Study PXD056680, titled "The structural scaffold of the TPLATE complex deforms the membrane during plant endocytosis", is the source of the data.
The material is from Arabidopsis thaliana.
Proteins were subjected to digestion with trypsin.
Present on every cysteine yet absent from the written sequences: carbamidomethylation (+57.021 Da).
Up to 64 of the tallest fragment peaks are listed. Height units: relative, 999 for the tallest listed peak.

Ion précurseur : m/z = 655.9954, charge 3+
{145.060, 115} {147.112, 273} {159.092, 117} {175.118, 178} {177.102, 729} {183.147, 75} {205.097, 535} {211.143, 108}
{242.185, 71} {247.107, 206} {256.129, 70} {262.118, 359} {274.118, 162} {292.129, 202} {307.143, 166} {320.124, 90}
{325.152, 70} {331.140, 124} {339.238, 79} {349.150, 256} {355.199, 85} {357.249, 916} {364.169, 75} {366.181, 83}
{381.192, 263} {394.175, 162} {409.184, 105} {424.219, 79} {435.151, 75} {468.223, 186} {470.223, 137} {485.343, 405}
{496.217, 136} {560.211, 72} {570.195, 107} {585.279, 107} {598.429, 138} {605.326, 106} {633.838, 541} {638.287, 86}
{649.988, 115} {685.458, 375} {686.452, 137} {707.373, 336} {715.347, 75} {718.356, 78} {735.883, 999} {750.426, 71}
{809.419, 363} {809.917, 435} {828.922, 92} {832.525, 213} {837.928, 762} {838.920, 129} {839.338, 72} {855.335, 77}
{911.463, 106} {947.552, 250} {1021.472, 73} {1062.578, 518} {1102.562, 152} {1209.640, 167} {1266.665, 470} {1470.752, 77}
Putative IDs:
  SGFGFGFGFDDFSIKPIK, 0.99
Share of listed intensity explained: 79%
Backbone bonds with an ion: 15 of 17
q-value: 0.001
Observed mass: 1964.964 Da
Labelled peaks: 147.11 y1, 357.25 y3, 485.34 y4, 598.43 y5, 685.46 y6, 832.53 y7, 947.55 y8, 1062.58 y9, 1209.64 y10, 605.33 y10^2+, 1266.67 y11, 633.84 y11^2+, 707.37 y12^2+, 1470.75 y13, 735.88 y13^2+, 809.42 y14^2+, 837.93 y15^2+, 911.46 y16^2+, 145.06 b2, 292.13 b3, 349.15 b4, 496.22 b5, 242.19 y2-H2O, 339.24 y3-H2O, 828.92 y15-H2O^2+, 274.12 b3-H2O, 331.14 b4-H2O, 468.22 a5, 649.99 parent-H2O^3+, 177.10 GF-CO internal, 183.15 PI-CO internal, 205.10 GF internal, 211.14 PI internal, 262.12 GFG internal, 320.12 GFD internal, 409.18 GFGF internal, 435.15 GFDD internal, 809.92 y14^2+ iso1